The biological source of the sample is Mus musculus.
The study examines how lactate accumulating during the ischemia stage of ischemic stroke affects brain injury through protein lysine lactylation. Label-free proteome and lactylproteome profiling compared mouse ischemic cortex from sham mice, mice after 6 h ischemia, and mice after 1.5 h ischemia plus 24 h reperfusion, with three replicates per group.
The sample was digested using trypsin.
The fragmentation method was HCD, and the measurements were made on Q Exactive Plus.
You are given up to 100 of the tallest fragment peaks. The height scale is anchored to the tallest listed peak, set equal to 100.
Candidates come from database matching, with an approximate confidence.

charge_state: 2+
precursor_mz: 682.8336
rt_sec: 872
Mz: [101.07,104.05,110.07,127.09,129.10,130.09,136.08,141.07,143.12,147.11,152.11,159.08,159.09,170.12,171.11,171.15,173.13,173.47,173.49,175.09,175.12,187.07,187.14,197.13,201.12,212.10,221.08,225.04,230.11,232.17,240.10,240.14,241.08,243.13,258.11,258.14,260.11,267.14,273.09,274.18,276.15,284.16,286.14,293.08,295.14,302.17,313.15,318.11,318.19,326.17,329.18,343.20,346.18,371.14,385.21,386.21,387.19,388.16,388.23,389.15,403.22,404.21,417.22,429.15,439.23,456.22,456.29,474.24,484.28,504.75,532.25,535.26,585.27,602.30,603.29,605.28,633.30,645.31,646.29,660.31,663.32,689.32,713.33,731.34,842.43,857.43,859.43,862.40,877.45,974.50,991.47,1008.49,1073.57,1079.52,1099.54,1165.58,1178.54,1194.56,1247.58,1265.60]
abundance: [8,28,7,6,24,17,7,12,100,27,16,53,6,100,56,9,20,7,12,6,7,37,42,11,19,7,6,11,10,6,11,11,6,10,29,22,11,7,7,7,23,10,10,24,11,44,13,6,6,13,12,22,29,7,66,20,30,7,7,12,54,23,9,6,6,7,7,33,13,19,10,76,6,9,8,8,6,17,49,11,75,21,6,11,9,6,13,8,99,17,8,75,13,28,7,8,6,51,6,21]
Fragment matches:
101.07  imm. Q
104.05  imm. M
129.10  y1-H2O
130.09  y1-NH3
143.12  a2
147.11  y1
159.08  internal AD-CO
171.11  b2
187.07  internal AD
230.11  internal QE-CO
240.10  internal QE-H2O
258.11  internal QE
258.14  a3
260.11  internal QM
276.15  y2
286.14  b3
318.11  internal DAM
318.19  internal MK(+86.04)-CO
343.20  internal K(+86.04)Q
346.18  internal MK(+86.04)
386.21  y3-H2O
387.19  y3-NH3
388.16  internal QMQ
389.15  internal MQE
404.21  y3
417.22  internal AMK(+86.04)
439.23  y6++
474.24  internal MK(+86.04)Q
504.75  y7++
532.25  internal DAMK(+86.04)
535.26  y4
602.30  internal K(+86.04)QMQ
605.28  internal MK(+86.04)QM
633.30  y10++
645.31  y5-H2O
646.29  y5-NH3
663.32  y5
859.43  y6-H2O
877.45  y6
991.47  y7-NH3
1008.49  y7
1079.52  y8
1194.56  y9
1247.58  y10-H2O
1265.60  y10
Match: VADAMK(+86.04)QMQEK (confidence 90%)
Formula: C56H97N15O20S2 | Calculated monoisotopic mass: 1363.6476 Da | Bonds covered: 10 of 10 | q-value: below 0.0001 | From protein: Synaptic vesicle membrane protein VAT-1 homolog (Vat1, Q62465) | Protein positions: 380-390 | Measured neutral mass: 1363.653 Da | Residues whose order the peaks leave open: none